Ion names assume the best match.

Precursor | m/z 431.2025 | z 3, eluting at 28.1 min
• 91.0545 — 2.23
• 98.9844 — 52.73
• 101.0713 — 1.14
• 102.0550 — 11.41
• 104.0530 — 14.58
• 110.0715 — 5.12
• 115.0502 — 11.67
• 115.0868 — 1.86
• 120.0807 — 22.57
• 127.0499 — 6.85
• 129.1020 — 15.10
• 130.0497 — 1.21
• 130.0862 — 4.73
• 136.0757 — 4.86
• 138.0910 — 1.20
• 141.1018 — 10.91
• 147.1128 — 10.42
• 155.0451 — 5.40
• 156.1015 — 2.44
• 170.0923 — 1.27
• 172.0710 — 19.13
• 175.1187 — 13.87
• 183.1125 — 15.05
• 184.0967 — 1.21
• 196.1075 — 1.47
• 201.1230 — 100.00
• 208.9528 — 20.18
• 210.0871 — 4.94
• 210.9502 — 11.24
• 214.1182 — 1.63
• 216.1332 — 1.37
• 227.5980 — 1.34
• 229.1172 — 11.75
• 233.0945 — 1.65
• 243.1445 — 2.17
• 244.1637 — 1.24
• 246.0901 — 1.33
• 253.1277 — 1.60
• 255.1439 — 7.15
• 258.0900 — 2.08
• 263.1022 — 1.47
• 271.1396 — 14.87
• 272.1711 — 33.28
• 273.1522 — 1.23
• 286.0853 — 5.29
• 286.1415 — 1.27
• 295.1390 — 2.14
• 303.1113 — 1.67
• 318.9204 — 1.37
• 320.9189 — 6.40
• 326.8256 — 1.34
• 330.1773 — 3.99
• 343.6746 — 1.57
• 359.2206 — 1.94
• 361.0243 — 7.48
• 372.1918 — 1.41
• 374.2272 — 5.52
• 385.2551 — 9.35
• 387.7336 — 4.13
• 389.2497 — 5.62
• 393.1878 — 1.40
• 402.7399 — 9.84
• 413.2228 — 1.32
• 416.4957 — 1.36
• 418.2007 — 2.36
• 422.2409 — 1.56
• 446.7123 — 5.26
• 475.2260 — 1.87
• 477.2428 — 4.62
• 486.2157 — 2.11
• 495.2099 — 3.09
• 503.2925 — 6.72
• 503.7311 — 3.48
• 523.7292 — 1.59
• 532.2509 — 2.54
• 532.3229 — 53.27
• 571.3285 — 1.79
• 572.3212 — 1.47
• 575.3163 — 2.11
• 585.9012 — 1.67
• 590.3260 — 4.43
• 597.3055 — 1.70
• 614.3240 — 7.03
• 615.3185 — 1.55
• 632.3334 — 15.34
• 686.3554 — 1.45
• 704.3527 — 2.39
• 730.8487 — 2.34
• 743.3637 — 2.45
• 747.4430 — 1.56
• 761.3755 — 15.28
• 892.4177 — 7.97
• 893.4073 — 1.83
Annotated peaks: 102.0550 (imm E), 104.0530 (imm M), 129.1020 (y1-H2O), 130.0862 (y1-NH3), 147.1128 (y1), 201.1230 (a2), 229.1172 (b2), 286.1415 (b3), 303.1113 (internal GNM), 372.1918 (y5-H2O²⁺), 389.2497 (y2), 446.7123 (y6²⁺), 503.2925 (y3), 503.7311 (y7²⁺), 523.7292 (y8-NH3²⁺), 532.2509 (y8²⁺), 614.3240 (y4-H2O), 632.3334 (y4), 743.3637 (y5-H2O), 761.3755 (y5), 892.4177 (y6)
Best candidate: DLGNMEENK(gg)K - confident
Modifications: a diglycine remnant of ubiquitin on K9 | Chemical formula: C51H86N16O21S | Precursor mass error: -1.3 ppm | Bonds covered: 8 of 9 | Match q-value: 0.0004 | Protein: CD166 antigen (Alcam, Q61490) | Taxon: Mus musculus | Neutral mass: 1290.586 Da | Residues the ladder does not order: D1-L2

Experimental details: Derived from Mus musculus. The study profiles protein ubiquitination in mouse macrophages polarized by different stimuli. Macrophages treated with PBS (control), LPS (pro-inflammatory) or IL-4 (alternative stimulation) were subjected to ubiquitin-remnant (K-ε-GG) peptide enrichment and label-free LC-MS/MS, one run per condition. Urea lysis, DTT reduction, iodoacetamide alkylation, trypsin digestion, C18 desalting, K-ε-GG antibody enrichment (PTMScan); nanoLC on 30 cm C18 column, Q Exactive Plus data-dependent top 10, positive mode. Sample conditions: material: macrophages; treatment: lipopolysaccharide; extract: K-ε-GG ubiquitin remnant peptide enrichment. Digestion of the proteins employed trypsin. Spectra were acquired by HCD fragmentation.